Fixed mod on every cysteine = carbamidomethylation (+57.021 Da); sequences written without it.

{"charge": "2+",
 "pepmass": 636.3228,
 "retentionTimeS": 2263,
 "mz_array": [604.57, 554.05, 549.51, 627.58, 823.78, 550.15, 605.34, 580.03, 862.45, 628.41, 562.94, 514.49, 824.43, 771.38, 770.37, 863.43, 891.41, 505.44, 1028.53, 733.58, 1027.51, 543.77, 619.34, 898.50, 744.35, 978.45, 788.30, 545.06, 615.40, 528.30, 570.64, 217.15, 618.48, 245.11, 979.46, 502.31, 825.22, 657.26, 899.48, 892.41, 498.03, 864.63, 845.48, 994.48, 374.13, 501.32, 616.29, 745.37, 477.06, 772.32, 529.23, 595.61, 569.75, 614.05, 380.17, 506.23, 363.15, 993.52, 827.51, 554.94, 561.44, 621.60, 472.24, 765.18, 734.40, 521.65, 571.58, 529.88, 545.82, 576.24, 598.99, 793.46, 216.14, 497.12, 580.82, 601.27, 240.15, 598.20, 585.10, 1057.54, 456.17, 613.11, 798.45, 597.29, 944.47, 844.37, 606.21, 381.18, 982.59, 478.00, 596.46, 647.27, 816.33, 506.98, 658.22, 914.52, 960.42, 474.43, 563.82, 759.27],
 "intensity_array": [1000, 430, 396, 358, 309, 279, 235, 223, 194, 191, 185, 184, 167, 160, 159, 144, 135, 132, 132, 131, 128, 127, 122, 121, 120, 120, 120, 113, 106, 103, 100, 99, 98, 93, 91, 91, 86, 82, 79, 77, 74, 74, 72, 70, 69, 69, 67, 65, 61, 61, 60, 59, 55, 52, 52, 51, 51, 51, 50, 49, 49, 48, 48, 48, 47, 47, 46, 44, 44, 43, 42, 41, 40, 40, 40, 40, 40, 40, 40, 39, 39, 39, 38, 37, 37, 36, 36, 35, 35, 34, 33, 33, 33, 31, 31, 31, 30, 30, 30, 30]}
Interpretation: IMEKLEM[Oxidation]SKF
Estimated confidence: 99%
Mods: oxidation on M7
Elemental formula: C56H94N12O17S2
Monoisotopic mass: 1270.6301 Da
Error: +0.7 ppm
Matched intensity: 32%
Bond coverage: 9 of 9
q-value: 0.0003
Protein: Plasma protease C1 inhibitor (SERPING1, P05155)
Order taken from the database: none
Annotated peaks:
217.15 → a2
245.11 → b2
374.13 → b3
381.18 → y3
502.31 → b4
505.44 → y8-H2O^2
514.49 → y8^2
528.30 → y4
554.05 → b9^2
580.03 → y9^2
597.29 → b5-H2O
615.40 → b5
627.58 → parent-H2O^2
657.26 → y5
658.22 → y5 isotope
744.35 → b6
745.37 → b6 isotope
770.37 → y6
891.41 → b7
892.41 → b7 isotope
898.50 → y7
899.48 → y7 isotope
960.42 → b8-H2O
978.45 → b8
979.46 → b8 isotope
1027.51 → y8

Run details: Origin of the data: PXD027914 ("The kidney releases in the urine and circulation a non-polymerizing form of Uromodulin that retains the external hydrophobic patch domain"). The sample originates from Homo sapiens. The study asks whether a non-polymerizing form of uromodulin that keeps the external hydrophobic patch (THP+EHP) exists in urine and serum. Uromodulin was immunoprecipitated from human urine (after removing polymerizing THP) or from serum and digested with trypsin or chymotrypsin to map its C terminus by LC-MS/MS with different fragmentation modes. The sample: method: Orbitrap Fusion Lumos, chymotrypsin digest, CID. Protease: chymotrypsin. Peptide fragmentation: CID. Fragment tolerance: 0.5 m/z.